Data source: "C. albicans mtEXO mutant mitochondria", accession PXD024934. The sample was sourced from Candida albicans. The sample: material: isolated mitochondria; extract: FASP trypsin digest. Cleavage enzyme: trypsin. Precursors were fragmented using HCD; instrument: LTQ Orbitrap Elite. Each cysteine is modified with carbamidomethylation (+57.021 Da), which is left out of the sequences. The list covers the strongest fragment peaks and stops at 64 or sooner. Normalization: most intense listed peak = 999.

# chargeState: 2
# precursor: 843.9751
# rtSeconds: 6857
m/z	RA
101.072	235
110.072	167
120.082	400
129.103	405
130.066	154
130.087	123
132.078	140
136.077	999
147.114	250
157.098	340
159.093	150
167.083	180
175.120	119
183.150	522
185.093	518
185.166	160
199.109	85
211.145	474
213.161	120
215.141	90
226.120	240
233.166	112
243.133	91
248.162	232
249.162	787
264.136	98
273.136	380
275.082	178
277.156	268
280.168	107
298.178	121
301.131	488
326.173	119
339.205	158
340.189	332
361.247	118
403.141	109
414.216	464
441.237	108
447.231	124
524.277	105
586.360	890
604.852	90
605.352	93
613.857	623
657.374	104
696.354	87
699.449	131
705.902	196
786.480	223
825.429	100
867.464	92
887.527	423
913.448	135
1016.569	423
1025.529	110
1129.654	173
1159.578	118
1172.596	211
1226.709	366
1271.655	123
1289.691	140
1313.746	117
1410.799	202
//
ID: YLPSPLETSLPQITK (confidence 0.99)
PTMs: none | Chemical formula: C78H127N17O24 | Calculated mass: 1685.9240 Da | Precursor error: +6.9 ppm | Intensity explained: 70% | Bonds covered: 12 of 14 | From protein: Ribosome-releasing factor 2, mitochondrial (MEF2, Q5AAV3) | Taxon: Candida albicans | Stretches of unproven order: Y1-L2, P11-Q12
Peak identities: 136.08 [Y immonium], 586.36 [y5+], 249.16 [a2+], 613.86 [y11++], 183.15 [LP-CO internal], 185.09 [PS internal], 211.15 [LP internal], 887.53 [y8+], 1016.57 [y9+], 129.10 [y1-H2O+], 1226.71 [y11+], 157.10 [PS-CO internal], 340.19 [PLE internal], 277.16 [b2+], 147.11 [y1+], 226.12 [PQ internal], 101.07 [Q immonium], 248.16 [y2+], 786.48 [y7+], 1410.80 [y13+], 705.90 [y13++], 167.08 [PS-H2O internal], 1129.65 [y10+], 339.21 [LPQ internal], 699.45 [y6+], 130.09 [y1-NH3+], 298.18 [LPS internal], 361.25 [y3+], 1313.75 [y12+], 441.24 [PLET internal], 280.17 [LPS-H2O internal], 524.28 [PSPLE internal], 657.37 [y12++], 605.35 [y11-H2O++ isotope], 243.13 [LE internal], 604.85 [y11-H2O++], 215.14 [IT internal]